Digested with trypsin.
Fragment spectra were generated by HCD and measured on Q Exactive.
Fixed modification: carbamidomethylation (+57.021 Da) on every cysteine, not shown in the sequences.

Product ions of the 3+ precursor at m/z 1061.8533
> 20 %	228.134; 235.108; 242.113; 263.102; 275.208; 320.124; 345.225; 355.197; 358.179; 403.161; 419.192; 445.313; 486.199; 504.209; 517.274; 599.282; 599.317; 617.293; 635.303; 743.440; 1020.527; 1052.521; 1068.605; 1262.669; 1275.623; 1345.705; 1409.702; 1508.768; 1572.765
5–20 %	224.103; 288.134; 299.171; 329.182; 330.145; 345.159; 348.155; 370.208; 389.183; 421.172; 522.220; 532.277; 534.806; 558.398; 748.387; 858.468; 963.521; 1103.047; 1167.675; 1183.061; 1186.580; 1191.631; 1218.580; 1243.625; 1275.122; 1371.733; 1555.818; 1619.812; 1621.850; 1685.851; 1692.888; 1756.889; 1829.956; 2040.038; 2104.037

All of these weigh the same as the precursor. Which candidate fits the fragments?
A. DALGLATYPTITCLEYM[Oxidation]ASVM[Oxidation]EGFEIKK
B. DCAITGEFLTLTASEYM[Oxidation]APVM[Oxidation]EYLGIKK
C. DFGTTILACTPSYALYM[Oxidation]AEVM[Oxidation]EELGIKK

C, which is DFGTTILACTPSYALYM[Oxidation]AEVM[Oxidation]EELGIKK. The b and y ion matches total 2 for A, 3 for B and 22 for C.

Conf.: 0.99
Fragment ions: a2 = 235.108 | b2 = 263.102 | y2 = 275.208 | b3 = 320.124 | int(PSY-H2O) = 330.145 | int(LAC) = 345.159 | int(PSY) = 348.155 | b4-H2O = 403.161 | int(PSYA) = 419.192 | b4 = 421.172 | y4 = 445.313 | b5-H2O = 504.209 | b5 = 522.220 | int(PSYAL) = 532.277 | y5 = 558.398 | b6-H2O = 617.293 | b6 = 635.303 | b7 = 748.387 | y8 = 963.521 | y18-CH4SO^2 = 1020.527 | y18^2 = 1052.521 | y19^2 = 1103.047 | y20^2 = 1183.061 | y21-CH4SO^2 = 1186.580 | y10 = 1191.631 | y21^2 = 1218.580 | y11 = 1262.669 | y22^2 = 1275.122 | y22^2 M+1 = 1275.623 | y12-CH4SO = 1345.705 | y12 = 1409.702 | y13-CH4SO = 1508.768 | y13 = 1572.765 | y14-CH4SO = 1621.850 | y14 = 1685.851 | y15-CH4SO = 1692.888 | y15 = 1756.889 | y18-CH4SO = 2040.038 | y18 = 2104.037